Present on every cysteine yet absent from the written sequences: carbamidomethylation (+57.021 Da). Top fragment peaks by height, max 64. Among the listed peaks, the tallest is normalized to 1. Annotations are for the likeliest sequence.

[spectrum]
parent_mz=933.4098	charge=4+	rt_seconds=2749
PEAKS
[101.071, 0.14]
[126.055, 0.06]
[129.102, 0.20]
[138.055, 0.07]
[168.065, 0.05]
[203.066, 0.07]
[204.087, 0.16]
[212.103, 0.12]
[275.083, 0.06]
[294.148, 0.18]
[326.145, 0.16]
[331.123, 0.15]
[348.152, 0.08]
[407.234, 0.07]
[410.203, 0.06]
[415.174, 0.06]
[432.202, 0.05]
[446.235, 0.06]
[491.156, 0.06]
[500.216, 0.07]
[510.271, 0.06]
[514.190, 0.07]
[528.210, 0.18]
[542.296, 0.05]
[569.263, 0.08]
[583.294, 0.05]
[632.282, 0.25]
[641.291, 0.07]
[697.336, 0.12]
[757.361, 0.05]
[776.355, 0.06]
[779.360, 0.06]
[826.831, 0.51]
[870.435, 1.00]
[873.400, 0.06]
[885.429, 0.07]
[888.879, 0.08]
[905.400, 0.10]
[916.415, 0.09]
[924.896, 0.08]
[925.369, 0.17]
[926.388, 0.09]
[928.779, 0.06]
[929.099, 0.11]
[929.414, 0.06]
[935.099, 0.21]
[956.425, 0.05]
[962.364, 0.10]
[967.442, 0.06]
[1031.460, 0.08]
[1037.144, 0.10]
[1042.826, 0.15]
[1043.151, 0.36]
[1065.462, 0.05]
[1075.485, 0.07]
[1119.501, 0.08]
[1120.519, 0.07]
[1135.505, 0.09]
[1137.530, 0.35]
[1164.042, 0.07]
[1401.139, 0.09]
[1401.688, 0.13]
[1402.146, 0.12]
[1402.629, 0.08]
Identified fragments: y4 = 446.235, y5 = 583.294, y6 = 697.336, y10 = 1137.530, y10^2+ = 569.263, y26^2+ = 1401.139, y29^3+ = 1042.826, b2 = 203.066, b3 = 331.123, b4 = 491.156, y1-18 = 129.102, y10-18 = 1119.501, y10-17 = 1120.519, imm Q = 101.071
Best match: SDQCNPNNPSYQGHQTGYTGTGTKPDLDNHGNQK
Match confidence: 0.90
Intensity explained: 21% | Cleavages seen: 9 of 33 | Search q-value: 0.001 | Order taken from the database: S1-D2, P6-N8, P9-K24, P25-D28, G31-K34

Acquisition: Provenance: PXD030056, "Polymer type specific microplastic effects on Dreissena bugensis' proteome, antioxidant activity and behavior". The sample derives from Dreissena rostriformis bugensis. Quagga mussels (Dreissena bugensis) were exposed for nine days to microplastic particles of polyamide, polyethylene terephthalate, polystyrene or polylactic acid, or to ground mussel shell as a natural particle control. Behaviour, antioxidant enzyme activity and the digestive gland proteome were compared between exposure groups. Recorded for this sample: material: digestive gland. Protease: trypsin. The data come from Q Exactive HF-X.